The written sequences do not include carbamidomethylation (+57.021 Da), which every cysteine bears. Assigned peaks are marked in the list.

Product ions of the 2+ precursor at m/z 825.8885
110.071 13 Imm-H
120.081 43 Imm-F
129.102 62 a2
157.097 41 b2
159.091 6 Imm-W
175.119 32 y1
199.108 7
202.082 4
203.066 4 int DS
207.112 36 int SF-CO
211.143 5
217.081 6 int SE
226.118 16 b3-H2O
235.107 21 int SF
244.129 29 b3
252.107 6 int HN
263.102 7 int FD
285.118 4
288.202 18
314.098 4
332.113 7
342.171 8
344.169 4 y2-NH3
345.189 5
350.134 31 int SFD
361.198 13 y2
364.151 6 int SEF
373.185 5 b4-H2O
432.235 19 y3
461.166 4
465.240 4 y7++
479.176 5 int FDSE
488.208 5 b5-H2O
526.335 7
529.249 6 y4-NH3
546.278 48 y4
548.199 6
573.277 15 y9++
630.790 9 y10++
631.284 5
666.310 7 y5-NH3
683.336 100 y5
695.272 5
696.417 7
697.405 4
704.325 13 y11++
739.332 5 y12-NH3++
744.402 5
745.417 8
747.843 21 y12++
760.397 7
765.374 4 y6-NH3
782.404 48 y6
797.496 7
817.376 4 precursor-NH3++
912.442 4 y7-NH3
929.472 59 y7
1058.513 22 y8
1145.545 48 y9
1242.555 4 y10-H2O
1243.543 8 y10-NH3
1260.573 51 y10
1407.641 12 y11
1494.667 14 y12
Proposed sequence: GVSFDSEFVHNAWR
Confidence: 0.99
Runners-up: none in contention
Mods: none
Calculated monoisotopic mass: 1649.7587 Da
Backbone bonds with an ion: 12 of 13
Specificity: one end was not made by the enzyme
Residues the ladder does not order: G1-V2

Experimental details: Proteolysis was carried out with trypsin. Setup: Q Exactive, HCD.